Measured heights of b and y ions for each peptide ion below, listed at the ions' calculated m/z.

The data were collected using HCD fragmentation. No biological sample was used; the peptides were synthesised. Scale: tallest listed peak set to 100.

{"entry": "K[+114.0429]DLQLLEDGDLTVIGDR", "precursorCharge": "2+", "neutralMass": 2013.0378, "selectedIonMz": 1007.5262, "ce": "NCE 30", "data": [[175.119, 38.99, "y1"], [290.146, 4.00, "y2"], [347.167, 58.98, "y3"], [358.172, 43.99, "b2"], [460.251, 54.00, "y4"], [471.256, 52.00, "b3"], [559.320, 21.00, "y5"], [599.315, 37.01, "b4"], [660.367, 24.00, "y6"], [712.399, 46.00, "b5"], [773.452, 47.00, "y7"], [825.483, 25.00, "b6"], [888.479, 6.00, "y8"], [945.500, 73.00, "y9"], [954.525, 12.00, "b7"], [1060.527, 70.02, "y10"], [1069.552, 8.00, "b8"], [1189.570, 100.00, "y11"], [1302.654, 98.00, "y12"], [1415.738, 58.01, "y13"], [1543.796, 18.99, "y14"], [1656.880, 13.00, "y15"]]}

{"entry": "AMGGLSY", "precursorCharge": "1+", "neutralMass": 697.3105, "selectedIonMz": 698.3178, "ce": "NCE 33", "data": [[182.081, 24.00, "y1"], [203.085, 26.00, "b2"], [260.106, 11.00, "b3"], [269.113, 100.00, "y2"], [317.128, 77.98, "b4"], [382.197, 9.00, "y3"], [430.212, 18.01, "b5"], [496.240, 4.00, "y5"], [517.244, 14.00, "b6"], [627.281, 3.00, "y6"]]}

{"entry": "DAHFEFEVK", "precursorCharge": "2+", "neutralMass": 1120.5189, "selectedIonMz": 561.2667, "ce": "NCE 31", "data": [[147.113, 68.02, "y1"], [187.071, 6.00, "b2"], [246.181, 70.02, "y2"], [324.130, 62.01, "b3"], [375.224, 3.00, "y3"], [468.235, 100.00, "y7++"], [471.199, 18.01, "b4"], [503.753, 17.00, "y8++"], [522.292, 13.00, "y4"], [600.241, 31.01, "b5"], [651.335, 20.00, "y5"], [747.310, 26.00, "b6"], [798.403, 70.02, "y6"], [876.352, 54.00, "b7"], [935.462, 11.00, "y7"], [975.421, 7.00, "b8"]]}

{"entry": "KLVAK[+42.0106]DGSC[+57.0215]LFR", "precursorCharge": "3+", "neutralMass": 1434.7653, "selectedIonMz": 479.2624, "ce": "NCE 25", "data": [[175.119, 30.00, "y1"], [242.186, 13.00, "b2"], [291.702, 14.00, "b5++"], [298.155, 24.00, "y4++"], [322.187, 62.01, "y2"], [341.255, 39.99, "b3"], [341.671, 22.00, "y5++"], [412.292, 33.01, "b4"], [421.243, 6.00, "b8++"], [427.695, 17.00, "y7++"], [435.271, 91.99, "y3"], [512.748, 31.01, "y8++"], [548.266, 13.00, "y9++"], [582.397, 45.00, "b5"], [595.302, 91.02, "y4"], [682.334, 46.00, "y5"], [697.424, 7.00, "b6"], [739.356, 28.00, "y6"], [754.446, 18.99, "b7"], [841.478, 5.00, "b8"], [854.383, 100.00, "y7"]]}

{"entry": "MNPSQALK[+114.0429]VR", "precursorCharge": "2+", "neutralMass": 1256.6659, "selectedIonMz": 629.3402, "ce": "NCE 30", "data": [[175.119, 8.00, "y1"], [246.091, 24.00, "b2"], [274.187, 9.00, "y2"], [343.143, 1.00, "b3"], [414.756, 4.00, "y6++"], [430.175, 1.00, "b4"], [458.272, 4.00, "y7++"], [506.799, 100.00, "y8++"], [516.325, 15.00, "y3"], [563.820, 7.00, "y9++"], [629.409, 21.00, "y4"], [700.446, 35.01, "y5"], [828.505, 26.00, "y6"], [915.537, 28.00, "y7"], [1012.590, 62.99, "y8"], [1126.633, 3.00, "y9"]]}

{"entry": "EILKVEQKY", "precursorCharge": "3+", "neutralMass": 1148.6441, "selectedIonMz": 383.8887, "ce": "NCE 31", "data": [[182.081, 85.01, "y1"], [310.176, 43.99, "y2"], [333.676, 5.00, "y5++"], [397.724, 100.00, "y6++"], [438.235, 20.00, "y3"], [454.266, 75.00, "y7++"], [567.277, 29.00, "y4"], [666.346, 66.99, "y5"], [794.441, 14.00, "y6"]]}

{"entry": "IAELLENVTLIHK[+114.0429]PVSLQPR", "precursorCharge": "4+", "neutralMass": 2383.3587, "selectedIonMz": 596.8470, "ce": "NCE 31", "data": [[175.119, 2.00, "y1"], [185.128, 30.00, "b2"], [272.172, 6.00, "y2"], [314.171, 30.00, "b3"], [398.737, 5.00, "y7++"], [400.230, 5.00, "y3"], [427.255, 17.00, "b4"], [501.632, 3.00, "y12+++"], [513.314, 5.00, "y4"], [519.806, 4.00, "y8++"], [540.339, 6.00, "b5"], [588.336, 28.00, "y9++"], [600.346, 17.00, "y5"], [615.683, 2.00, "y15+++"], [644.878, 23.00, "y10++"], [653.378, 4.00, "y16+++"], [669.382, 6.00, "b6"], [691.072, 3.00, "y17+++"], [699.415, 3.00, "y6"], [701.420, 28.00, "y11++"], [737.423, 1.00, "b19+++"], [751.944, 100.00, "y12++"], [757.766, 1.00, "y19+++"], [783.425, 11.00, "b7"], [796.468, 37.99, "y7"], [801.478, 18.99, "y13++"], [858.499, 33.01, "y14++"], [882.493, 2.00, "b8"], [923.021, 32.01, "y15++"], [979.563, 17.00, "y16++"], [1036.105, 4.00, "y17++"], [1038.605, 9.00, "y8"], [1175.664, 6.00, "y9"]]}

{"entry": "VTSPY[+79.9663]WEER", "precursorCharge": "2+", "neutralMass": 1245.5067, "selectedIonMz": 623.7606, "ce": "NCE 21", "data": [[175.119, 1.00, "y1"], [201.123, 13.00, "b2"], [288.155, 2.00, "b3"], [304.162, 2.00, "y2"], [480.187, 64.01, "y6++"], [523.703, 100.00, "y7++"], [574.226, 15.00, "y8++"], [619.283, 2.00, "y4"], [862.313, 2.00, "y5"], [959.366, 26.00, "y6"], [1046.398, 27.00, "y7"], [1147.446, 2.00, "y8"]]}

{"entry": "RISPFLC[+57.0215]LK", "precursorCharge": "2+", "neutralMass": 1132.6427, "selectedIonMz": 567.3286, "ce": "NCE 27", "data": [[147.113, 66.02, "y1"], [260.197, 54.98, "y2"], [270.192, 4.00, "b2"], [301.176, 2.00, "b5++"], [357.224, 14.00, "b3"], [357.719, 24.00, "b6++"], [420.228, 50.98, "y3"], [432.736, 2.00, "y7++"], [437.734, 24.00, "b7++"], [494.276, 5.00, "b8++"], [533.312, 14.00, "y4"], [601.346, 43.99, "b5"], [714.430, 100.00, "b6"], [777.433, 13.00, "y6"], [864.465, 10.00, "y7"], [874.460, 99.02, "b7"], [977.549, 10.00, "y8"], [987.544, 79.98, "b8"]]}